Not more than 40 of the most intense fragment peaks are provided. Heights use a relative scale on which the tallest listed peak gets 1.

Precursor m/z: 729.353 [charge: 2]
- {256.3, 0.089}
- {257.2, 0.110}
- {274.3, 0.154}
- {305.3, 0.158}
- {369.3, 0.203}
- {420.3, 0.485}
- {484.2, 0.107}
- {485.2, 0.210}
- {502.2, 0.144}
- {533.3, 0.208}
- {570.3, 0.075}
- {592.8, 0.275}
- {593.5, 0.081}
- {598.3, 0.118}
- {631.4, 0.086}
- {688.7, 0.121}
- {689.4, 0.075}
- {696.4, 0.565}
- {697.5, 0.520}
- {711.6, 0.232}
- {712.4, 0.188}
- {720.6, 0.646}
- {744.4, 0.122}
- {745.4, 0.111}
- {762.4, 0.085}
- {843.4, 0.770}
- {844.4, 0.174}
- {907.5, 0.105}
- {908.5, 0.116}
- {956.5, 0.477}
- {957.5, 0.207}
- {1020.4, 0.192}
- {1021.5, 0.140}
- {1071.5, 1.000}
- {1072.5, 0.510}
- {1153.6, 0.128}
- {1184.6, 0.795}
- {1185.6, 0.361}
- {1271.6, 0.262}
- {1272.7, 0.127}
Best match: WSIDLM[+15.9949]YIDASK (prob. 0.99)
Monoisotopic mass: 1456.6908 Da | Bond coverage: 9 of 11 | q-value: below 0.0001 | Neutral mass: 1456.691 Da | Residues whose order the peaks leave open: A10-K12
Assignments: y3+ at 305.3 | y4+ at 420.3 | y5+ at 533.3 | y6+ at 696.4 | y7+ at 843.4 | y8+ at 956.5 | y9+ at 1071.5 | y10+ at 1184.6 | y10++ at 592.8 | y11+ at 1271.6 | b2+ at 274.3 | b4+ at 502.2 | b6+ at 762.4 | b9+ at 1153.6 | b2-H2O+ at 256.3 | b3-H2O+ at 369.3 | b4-H2O+ at 484.2 | b4-NH3+ at 485.2 | b5-NH3+ at 598.3 | b6-H2O+ at 744.4 | b7-H2O+ at 907.5 | b8-H2O+ at 1020.4 | prec-H2O++ at 720.6 | y7+ isotope at 844.4 | y8+ isotope at 957.5 | b8-H2O+ isotope at 1021.5 | y9+ isotope at 1072.5 | y10+ isotope at 1185.6 | y11+ isotope at 1272.7

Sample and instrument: Species listed for the study: Bathymodiolus thermophilus and Bathymodiolus azoricus. Conditions of this sample: material: gill tissue. Digestion protease: trypsin. Fragment masses are of low resolution, good to about 0.5 m/z.